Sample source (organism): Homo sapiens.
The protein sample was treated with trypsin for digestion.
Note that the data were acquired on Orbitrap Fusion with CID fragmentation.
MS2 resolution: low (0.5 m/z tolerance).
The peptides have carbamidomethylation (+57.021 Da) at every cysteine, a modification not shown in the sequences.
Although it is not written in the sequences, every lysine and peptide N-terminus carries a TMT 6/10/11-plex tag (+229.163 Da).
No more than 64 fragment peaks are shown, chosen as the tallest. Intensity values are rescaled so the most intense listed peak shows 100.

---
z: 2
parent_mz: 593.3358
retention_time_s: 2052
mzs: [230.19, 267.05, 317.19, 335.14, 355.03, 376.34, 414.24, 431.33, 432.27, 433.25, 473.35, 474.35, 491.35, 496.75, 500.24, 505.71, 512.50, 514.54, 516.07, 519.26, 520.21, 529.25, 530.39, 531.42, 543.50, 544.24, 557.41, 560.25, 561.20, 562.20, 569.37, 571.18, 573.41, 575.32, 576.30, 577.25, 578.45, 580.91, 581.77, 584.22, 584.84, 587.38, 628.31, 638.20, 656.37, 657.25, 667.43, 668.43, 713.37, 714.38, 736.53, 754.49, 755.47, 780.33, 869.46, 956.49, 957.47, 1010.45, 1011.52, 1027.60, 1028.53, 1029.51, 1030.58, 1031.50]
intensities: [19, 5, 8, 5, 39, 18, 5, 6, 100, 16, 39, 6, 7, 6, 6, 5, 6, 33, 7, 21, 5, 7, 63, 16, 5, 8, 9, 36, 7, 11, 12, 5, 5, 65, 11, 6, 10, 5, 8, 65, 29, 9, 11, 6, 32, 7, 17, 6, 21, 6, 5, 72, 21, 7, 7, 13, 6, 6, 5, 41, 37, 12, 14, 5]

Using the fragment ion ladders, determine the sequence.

With a charge of 2+, the precursor at m/z 593.3358 amounts to 1184.657 Da as a neutral molecule.

We read the y series from the C-terminus, starting from water plus a proton (19.018):
y1 376.34: +357.32 = K(+229.16)
y2 473.35: +97.01 = P
y3 530.39: +57.04 = G
y4 667.43: +137.04 = H
y5 754.49: +87.06 = S
y6 869.46: +114.97 = D
End of the y ladder to MH+: 316.20 = S with the terminal +229.16

b series | from N-terminus | start H+ (1.007):
b1 317.19: +316.18 = S with the terminal +229.16
b2 432.27: +115.08 = D
b3 519.26: +86.99 = S
b4 656.37: +137.11 = H
b5 713.37: +57.00 = G
Last b -> MH+ - H2O (whole peptide): 454.28 = possibly K(+229.16) + P

It matches SDSHGPK, which is 1184.656 Da by calculation.

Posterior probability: 99%
Peak identities: 376.34 [y1 +K]; 473.35 [y2 +P]; 530.39 [y3 +G]; 667.43 [y4 +H]; 754.49 [y5 +S]; 869.46 [y6 +D]; 317.19 [b1 +S]; 432.27 [b2 +D]; 519.26 [b3 +S]; 656.37 [b4 +H]; 713.37 [b5 +G]; 736.53 [y5-H2O]; 414.24 [b2-H2O]; 491.35 [a3]; 628.31 [a4]; 584.22 [precursor-H2O++]; 433.25 [b2 isotope]; 474.35 [y2 isotope]; 520.21 [b3 isotope]; 531.42 [y3 isotope]; 657.25 [b4 isotope]; 668.43 [y4 isotope]; 714.38 [b5 isotope]; 755.47 [y5 isotope]